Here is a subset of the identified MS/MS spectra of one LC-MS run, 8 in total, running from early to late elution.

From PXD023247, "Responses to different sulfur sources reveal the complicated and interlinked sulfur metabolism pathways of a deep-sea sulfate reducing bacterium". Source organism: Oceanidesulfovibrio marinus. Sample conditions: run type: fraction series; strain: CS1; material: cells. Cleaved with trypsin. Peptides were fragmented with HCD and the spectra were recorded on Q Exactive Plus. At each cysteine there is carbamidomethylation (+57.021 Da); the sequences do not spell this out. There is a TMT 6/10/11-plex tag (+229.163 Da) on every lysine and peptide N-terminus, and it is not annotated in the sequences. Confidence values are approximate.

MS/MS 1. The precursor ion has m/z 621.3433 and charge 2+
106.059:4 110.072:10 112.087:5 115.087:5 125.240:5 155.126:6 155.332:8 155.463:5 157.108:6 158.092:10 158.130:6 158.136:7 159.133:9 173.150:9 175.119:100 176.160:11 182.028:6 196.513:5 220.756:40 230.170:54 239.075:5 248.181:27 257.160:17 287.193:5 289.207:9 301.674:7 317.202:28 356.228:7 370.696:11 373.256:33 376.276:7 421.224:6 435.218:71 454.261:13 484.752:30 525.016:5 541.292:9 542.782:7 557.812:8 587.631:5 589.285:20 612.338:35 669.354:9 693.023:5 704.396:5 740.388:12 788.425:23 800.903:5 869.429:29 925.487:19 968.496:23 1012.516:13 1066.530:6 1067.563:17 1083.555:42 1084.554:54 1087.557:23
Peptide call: SHSQAEVVR
Posterior probability: 0.99
Other candidates: none
PTMs: only the fixed ones
Chemical formula: C49[13C]4H89N16[15N]O17
Stretches of unproven order: none
Peak identities: y1 (175.119), y3 (373.256), y7 (788.425), y8 (925.487), b1 (317.202), b2 (454.261), b3 (541.292), b4 (669.354), b5 (740.388), b5++ (370.696), b6 (869.429), b6++ (435.218), b7 (968.496), b7++ (484.752), b8 (1067.563), y1-H2O (157.108), y1-NH3 (158.092), y2-NH3 (257.160), y3-NH3 (356.228), a1 (289.207), prec-H2O++ (612.338), imm H (110.072), imm R-NH3 (112.087), cleaved tag (230.170)

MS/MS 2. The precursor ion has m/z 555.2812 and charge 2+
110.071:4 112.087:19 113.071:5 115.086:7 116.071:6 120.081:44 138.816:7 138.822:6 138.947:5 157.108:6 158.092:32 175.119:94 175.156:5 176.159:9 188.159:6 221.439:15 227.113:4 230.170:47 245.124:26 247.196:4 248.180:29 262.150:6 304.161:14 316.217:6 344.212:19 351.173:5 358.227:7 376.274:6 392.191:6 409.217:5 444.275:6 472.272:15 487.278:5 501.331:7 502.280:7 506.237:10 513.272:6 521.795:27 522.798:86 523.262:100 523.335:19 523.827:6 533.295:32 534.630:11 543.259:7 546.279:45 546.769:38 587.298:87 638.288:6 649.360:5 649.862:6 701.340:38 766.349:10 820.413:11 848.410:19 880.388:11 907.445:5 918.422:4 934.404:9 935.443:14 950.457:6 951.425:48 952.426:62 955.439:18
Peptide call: NQDNFSR
Posterior probability: 0.99
Other candidates: none
PTMs: only the fixed ones
Chemical formula: C43[13C]4H73N14[15N]O16
Stretches of unproven order: none
Peak identities: y1 (175.119), y2 (262.150), y3 (409.217), y4 (523.262), y5 (638.288), y6 (766.349), b1 (344.212), b2 (472.272), b3 (587.298), b4 (701.340), b5 (848.410), b6 (935.443), y1-H2O (157.108), y1-NH3 (158.092), y2-NH3 (245.124), y3-NH3 (392.191), y4-NH3 (506.237), b6-NH3 (918.422), a1 (316.217), a2 (444.275), a5 (820.413), a6 (907.445), prec-H2O++ (546.279), prec-NH3++ (546.769), imm R-NH3 (112.087), imm F (120.081), cleaved tag (230.170)

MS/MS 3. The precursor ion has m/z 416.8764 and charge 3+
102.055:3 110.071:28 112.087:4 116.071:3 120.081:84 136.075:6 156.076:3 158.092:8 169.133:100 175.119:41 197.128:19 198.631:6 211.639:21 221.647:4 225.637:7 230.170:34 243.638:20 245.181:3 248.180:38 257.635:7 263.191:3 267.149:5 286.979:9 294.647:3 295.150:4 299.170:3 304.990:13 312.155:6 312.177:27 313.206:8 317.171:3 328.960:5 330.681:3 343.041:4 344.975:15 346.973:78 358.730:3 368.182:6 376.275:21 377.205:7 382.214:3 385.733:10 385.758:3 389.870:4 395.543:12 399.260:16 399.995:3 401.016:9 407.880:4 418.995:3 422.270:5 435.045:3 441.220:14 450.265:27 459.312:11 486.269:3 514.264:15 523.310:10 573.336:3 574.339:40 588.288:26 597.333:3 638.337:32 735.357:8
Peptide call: M[Oxidation]HFFEHR
Posterior probability: 0.99
Other candidates: none
PTMs: oxidation on M1
Chemical formula: C54[13C]4H82N15[15N]O13S
From protein: Diaminopimelate decarboxylase (lysA, A0ABX6NBZ9)
Species: Oceanidesulfovibrio marinus
Stretches of unproven order: none
Peak identities: y1 (175.119), y2 (312.177), y3 (441.220), y4 (588.288), y4++ (294.647), y5 (735.357), y5++ (368.182), b1 (377.205), b2 (514.264), b2++ (257.635), y1-NH3 (158.092), y2-NH3 (295.150), b2-CH4SO (450.265), b3-CH4SO (597.333), a2 (486.269), prec-CH4SO+++ (395.543), imm E (102.055), imm H (110.071), imm R-NH3 (112.087), imm F (120.081), cleaved tag (230.170)

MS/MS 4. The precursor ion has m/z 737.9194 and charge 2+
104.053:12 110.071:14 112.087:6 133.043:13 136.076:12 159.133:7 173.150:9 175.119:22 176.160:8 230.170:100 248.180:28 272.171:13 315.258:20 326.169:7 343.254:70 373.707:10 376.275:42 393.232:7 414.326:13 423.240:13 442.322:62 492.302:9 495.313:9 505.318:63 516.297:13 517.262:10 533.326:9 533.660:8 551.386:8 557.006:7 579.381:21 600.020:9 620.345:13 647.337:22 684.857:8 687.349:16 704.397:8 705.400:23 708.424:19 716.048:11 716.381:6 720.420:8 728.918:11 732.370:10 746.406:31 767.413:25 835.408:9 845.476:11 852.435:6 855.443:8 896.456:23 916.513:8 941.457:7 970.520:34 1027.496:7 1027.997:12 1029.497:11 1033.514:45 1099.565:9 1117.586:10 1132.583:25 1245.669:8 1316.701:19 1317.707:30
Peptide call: LVHEFDEK
Posterior probability: 0.99
Other candidates: none
PTMs: only the fixed ones
Chemical formula: C62[13C]8H109N13[15N]2O19
From protein: Ribosome maturation factor RimP (rimP, A0ABX6NIY6)
Species: Oceanidesulfovibrio marinus
Stretches of unproven order: none
Peak identities: y1 (376.275), y2 (505.318), y3 (620.345), y4 (767.413), y5 (896.456), y6 (1033.514), y6++ (517.262), y7 (1132.583), b1 (343.254), b2 (442.322), b3 (579.381), b4 (708.424), b6 (970.520), b7 (1099.565), a1 (315.258), a2 (414.326), a3 (551.386), prec-H2O++ (728.918), imm H (110.071), cleaved tag (230.170)

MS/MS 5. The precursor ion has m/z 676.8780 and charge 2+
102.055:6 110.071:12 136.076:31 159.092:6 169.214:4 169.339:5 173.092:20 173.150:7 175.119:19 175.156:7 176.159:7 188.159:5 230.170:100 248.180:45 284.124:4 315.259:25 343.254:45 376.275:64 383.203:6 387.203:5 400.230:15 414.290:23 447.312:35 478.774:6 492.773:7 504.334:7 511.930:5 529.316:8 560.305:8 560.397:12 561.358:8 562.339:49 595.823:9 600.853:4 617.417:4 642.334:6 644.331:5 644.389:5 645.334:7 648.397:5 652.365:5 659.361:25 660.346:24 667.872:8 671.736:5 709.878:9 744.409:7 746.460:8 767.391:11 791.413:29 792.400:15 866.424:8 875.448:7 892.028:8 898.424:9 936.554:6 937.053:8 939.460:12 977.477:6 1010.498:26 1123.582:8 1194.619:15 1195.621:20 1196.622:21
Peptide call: IAFDDGEK
Posterior probability: 0.99
Other candidates: none
PTMs: only the fixed ones
Chemical formula: C55[13C]8H99N11[15N]2O19
Stretches of unproven order: G6-E7
Peak identities: y1 (376.275), y3 (562.339), y5 (792.400), y6 (939.460), y7 (1010.498), b1 (343.254), b2 (414.290), b3 (561.358), b5 (791.413), b7 (977.477), y4-H2O (659.361), a1 (315.259), prec-H2O++ (667.872), imm E (102.055), cleaved tag (230.170)

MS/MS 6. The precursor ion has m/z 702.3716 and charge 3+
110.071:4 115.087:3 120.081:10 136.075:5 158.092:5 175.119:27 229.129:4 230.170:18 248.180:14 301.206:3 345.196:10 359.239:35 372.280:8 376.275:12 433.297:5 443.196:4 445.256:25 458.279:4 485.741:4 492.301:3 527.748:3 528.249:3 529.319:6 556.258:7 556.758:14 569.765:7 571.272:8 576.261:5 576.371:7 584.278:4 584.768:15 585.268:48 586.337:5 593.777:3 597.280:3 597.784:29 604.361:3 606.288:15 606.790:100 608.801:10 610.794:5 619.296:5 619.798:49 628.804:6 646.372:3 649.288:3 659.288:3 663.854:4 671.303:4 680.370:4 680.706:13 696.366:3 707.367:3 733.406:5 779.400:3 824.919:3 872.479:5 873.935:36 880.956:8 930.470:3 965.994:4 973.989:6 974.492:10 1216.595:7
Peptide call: DLAGFRPPGGESFADLAR
Posterior probability: 0.99
Other candidates: none
PTMs: only the fixed ones
Chemical formula: C91[13C]4H146N25[15N]O28
Stretches of unproven order: P7-E11, F13-D15
Peak identities: y1 (175.119), y3 (359.239), y7 (779.400), y12 (1216.595), y12++ (608.801), y17++ (880.956), b1 (345.196), b2 (458.279), b3 (529.319), b4 (586.337), b5 (733.406), b6++ (445.256), b11++ (663.854), b12++ (707.367), b15++ (873.935), b16++ (930.470), b17++ (965.994), y1-NH3 (158.092), y2-NH3 (229.129), b6-NH3 (872.479), prec-H2O+++ (696.366), imm F (120.081), cleaved tag (230.170)

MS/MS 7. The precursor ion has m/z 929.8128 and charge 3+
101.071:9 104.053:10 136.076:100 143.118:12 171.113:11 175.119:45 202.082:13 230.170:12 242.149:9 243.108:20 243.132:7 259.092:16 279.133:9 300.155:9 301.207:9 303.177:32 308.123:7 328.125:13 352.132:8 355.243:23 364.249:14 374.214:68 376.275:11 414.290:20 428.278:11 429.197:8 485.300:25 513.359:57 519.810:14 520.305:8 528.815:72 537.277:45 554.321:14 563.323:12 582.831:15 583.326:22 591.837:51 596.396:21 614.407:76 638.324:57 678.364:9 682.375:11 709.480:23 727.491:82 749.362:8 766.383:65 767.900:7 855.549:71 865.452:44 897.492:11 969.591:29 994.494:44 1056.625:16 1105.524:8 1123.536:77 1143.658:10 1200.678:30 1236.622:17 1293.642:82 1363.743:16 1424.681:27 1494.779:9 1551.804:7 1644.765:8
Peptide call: ALVTIQNSSGYMGIEEVQTYAQR
Posterior probability: 0.99
Other candidates: none
PTMs: only the fixed ones
Chemical formula: C118[13C]4H196N31[15N]O40S
From protein: Chemotaxis protein CheA (E8L03_05850, A0ABX6ND03)
Species: Oceanidesulfovibrio marinus
Stretches of unproven order: none
Peak identities: y1 (175.119), y2 (303.177), y3 (374.214), y4 (537.277), y5 (638.324), y6 (766.383), y7 (865.452), y8 (994.494), y9 (1123.536), y10 (1236.622), y11 (1293.642), y12 (1424.681), y14 (1644.765), b1 (301.207), b2 (414.290), b3 (513.359), b4 (614.407), b5 (727.491), b6 (855.549), b7 (969.591), b8 (1056.625), b9 (1143.658), b10 (1200.678), b11 (1363.743), b12 (1494.779), b13 (1551.804), y6-NH3 (749.362), y9-H2O (1105.524), b4-H2O (596.396), b5-H2O (709.480), int(GI-CO) (143.118), int(GI) (171.113), int(NS) (202.082), int(IQ) (242.149), int(QN) (243.108), int(IE) (243.132), int(EE) (259.092), int(GIE) (300.155), int(SGY) (308.123), int(GYM) (352.132), int(GIEE) (429.197), imm Q (101.071), imm M (104.053), imm Y (136.076), cleaved tag (230.170)

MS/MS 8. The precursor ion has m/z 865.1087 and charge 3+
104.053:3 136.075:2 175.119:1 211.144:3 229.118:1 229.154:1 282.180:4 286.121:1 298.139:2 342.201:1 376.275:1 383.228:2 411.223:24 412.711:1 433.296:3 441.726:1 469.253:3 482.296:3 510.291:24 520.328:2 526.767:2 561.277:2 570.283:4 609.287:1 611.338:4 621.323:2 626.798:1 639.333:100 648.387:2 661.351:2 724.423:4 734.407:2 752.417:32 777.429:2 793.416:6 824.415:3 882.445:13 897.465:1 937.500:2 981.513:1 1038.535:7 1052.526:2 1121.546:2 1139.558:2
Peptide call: LASCYLDSMATLGVPGYGYGIR
Posterior probability: 0.90
Other candidates: none
PTMs: only the fixed ones
Chemical formula: C113[13C]4H182N27[15N]O34S2
From protein: Alpha-1,4 glucan phosphorylase (DQK91_00720, A0A6P1ZKK9)
Species: Oceanidesulfovibrio marinus
Stretches of unproven order: L1-C4, M9-L12, P15-I21
Peak identities: y1 (175.119), y8 (882.445), y8++ (441.726), y9 (981.513), y10 (1038.535), b4 (661.351), b5 (824.415), b6 (937.500), b7 (1052.526), b8 (1139.558), b8-H2O (1121.546), imm M (104.053), imm Y (136.075)